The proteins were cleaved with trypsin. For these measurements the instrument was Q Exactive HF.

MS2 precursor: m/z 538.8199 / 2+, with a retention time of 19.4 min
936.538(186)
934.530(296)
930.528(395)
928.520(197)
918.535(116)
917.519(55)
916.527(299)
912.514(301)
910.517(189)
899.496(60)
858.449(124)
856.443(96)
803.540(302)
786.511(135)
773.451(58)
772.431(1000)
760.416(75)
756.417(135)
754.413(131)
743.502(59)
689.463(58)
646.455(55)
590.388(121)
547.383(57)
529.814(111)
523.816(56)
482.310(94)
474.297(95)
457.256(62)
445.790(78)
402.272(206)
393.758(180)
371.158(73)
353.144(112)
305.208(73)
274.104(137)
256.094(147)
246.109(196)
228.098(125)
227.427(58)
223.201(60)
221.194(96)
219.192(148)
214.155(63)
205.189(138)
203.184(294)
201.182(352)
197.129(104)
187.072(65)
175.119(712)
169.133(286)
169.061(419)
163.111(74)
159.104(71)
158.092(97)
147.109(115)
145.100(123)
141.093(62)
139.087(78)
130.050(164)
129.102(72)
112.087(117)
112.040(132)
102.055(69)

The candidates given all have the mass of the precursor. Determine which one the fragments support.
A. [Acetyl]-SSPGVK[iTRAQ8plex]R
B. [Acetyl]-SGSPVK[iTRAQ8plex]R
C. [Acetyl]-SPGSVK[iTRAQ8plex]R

Option: B; peptide: [Acetyl]-SGSPVK[iTRAQ8plex]R. Matching the b and y ions to the spectrum gives 4 for A, 9 for B and 4 for C.

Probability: 95%
Matched peaks: 102.06: a1; 112.09: imm(R-NH3); 130.05: b1; 158.09: y1-NH3; 169.06: b2-H2O; 175.12: y1; 187.07: b2; 246.11: a3; 256.09: b3-H2O; 274.10: b3; 353.14: b4-H2O; 371.16: b4; 393.76: y4-NH3++; 402.27: y4++; 445.79: y5++; 474.30: y6++; 529.81: precursor-H2O++; 590.39: y2-NH3; 689.46: y3-NH3; 786.51: y4-NH3; 803.54: y4